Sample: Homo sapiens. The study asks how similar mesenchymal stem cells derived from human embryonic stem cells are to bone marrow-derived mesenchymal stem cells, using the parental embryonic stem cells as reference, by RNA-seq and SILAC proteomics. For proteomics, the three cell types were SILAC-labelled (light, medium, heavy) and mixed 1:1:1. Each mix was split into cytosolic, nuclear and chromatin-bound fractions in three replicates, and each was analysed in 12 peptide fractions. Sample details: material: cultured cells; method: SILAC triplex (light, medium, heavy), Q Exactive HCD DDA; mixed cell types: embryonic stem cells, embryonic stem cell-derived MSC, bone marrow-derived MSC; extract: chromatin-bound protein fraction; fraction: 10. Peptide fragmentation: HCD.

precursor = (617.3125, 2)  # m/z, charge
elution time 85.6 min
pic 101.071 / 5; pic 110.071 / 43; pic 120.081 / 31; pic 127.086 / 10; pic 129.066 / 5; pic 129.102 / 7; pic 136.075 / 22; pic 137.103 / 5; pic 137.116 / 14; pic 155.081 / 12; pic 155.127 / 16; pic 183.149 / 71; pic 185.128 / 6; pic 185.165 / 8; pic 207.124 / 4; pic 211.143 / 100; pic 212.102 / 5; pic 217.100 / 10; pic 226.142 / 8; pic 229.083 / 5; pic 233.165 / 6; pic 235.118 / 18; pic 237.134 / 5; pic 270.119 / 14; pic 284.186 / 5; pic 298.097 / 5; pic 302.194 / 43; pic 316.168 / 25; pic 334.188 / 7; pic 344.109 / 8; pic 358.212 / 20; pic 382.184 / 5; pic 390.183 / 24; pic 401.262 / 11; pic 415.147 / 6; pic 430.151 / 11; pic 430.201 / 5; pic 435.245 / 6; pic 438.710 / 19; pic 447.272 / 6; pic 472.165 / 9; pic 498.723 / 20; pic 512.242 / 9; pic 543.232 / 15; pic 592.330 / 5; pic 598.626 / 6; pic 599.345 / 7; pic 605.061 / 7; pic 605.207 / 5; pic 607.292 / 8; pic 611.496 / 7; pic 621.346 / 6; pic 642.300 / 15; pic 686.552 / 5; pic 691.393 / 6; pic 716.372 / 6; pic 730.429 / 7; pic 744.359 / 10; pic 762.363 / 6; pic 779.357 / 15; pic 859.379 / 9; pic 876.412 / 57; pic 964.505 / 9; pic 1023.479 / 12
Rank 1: PLFPHVLC[Carbamidomethyl]HN (secure)
Mods: carbamidomethylation on C8
Precursor mass error: -1.6 ppm
Explained intensity: 62%
Protein match: Heterogeneous nuclear ribonucleoprotein U (HNRNPU, Q00839)
Location: 443-452
Neutral mass: 1232.610 Da
Labelled peaks:
  270.119 y2 +HN
  430.151 y3 +C[Carbamidomethyl]
  543.232 y4 +L
  642.300 y5 +V
  779.357 y6 +H
  390.183 y6^2
  876.412 y7 +P
  438.710 y7^2
  1023.479 y8 +F
  512.242 y8^2
  211.143 b2 +PL
  358.212 b3 +F
  592.330 b5 +PH
  691.393 b6 +V
  964.505 b8 +LC[Carbamidomethyl]
  859.379 y7-17
  430.201 y7-17^2
  183.149 a2
  207.124 int PH-28
  235.118 int PH
  237.134 int HV
  298.097 int C[Carbamidomethyl]H
  334.188 int PHV
  382.184 int FPH
  447.272 int PHVL
  744.359 int PHVLC[Carbamidomethyl]H
  110.071 immonium H
  120.081 immonium F